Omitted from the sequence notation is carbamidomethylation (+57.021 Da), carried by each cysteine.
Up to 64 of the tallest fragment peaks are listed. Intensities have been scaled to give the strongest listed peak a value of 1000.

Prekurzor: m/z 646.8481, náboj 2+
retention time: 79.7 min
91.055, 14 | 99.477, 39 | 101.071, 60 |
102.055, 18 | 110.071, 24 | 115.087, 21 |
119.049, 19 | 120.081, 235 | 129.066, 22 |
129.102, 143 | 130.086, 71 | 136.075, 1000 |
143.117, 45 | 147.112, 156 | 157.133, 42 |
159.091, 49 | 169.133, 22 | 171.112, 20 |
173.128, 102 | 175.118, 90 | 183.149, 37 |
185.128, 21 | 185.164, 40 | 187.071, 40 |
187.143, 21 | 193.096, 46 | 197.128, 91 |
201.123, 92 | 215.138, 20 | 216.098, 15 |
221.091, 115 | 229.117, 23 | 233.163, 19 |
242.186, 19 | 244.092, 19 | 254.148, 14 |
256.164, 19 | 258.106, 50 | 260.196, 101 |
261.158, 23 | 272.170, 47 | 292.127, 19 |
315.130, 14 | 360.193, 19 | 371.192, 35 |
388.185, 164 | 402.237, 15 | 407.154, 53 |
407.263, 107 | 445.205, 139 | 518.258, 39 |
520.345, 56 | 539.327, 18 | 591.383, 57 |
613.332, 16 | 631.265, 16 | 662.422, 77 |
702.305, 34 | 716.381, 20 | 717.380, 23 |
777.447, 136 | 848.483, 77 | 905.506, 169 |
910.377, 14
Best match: [Gln->pyro-Glu]-QIYGADAALFLK (99%)
Modifications: cyclisation to pyroglutamate on the N-terminus; Monoisotopic mass: 1291.6812 Da; Share of listed intensity explained: 79%; Bonds covered: 9 of 11; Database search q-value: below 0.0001; Measured neutral mass: 1291.682 Da; Residues the ladder does not order: Q1-Y3
Fragment assignments:
- 101.071: immonium Q
- 120.081: immonium F
- 129.066: int(GA)
- 129.102: y1-H2O
- 130.086: y1-NH3
- 136.075: immonium Y
- 147.112: y1
- 157.133: int(AL-CO)
- 185.128: int(AL)
- 187.071: int(AD)
- 193.096: int(YG-CO)
- 197.128: a2
- 221.091: int(YG)
- 233.163: int(LF-CO)
- 242.186: y2-H2O
- 244.092: int(GAD)
- 256.164: int(AAL)
- 258.106: int(ADA)
- 260.196: y2
- 261.158: int(LF)
- 292.127: int(YGA)
- 315.130: int(GADA)
- 360.193: a3
- 371.192: int(DAAL)
- 388.185: b3
- 407.154: int(YGAD)
- 407.263: y3
- 445.205: b4
- 520.345: y4
- 591.383: y5
- 631.265: b6
- 662.422: y6
- 702.305: b7
- 777.447: y7
- 848.483: y8
- 905.506: y9

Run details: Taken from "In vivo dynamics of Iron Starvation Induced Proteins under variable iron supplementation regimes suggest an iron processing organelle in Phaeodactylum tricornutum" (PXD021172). Taxonomy: Phaeodactylum tricornutum. The peptides result from digestion with trypsin. Mass spectrometer used: Q Exactive Plus.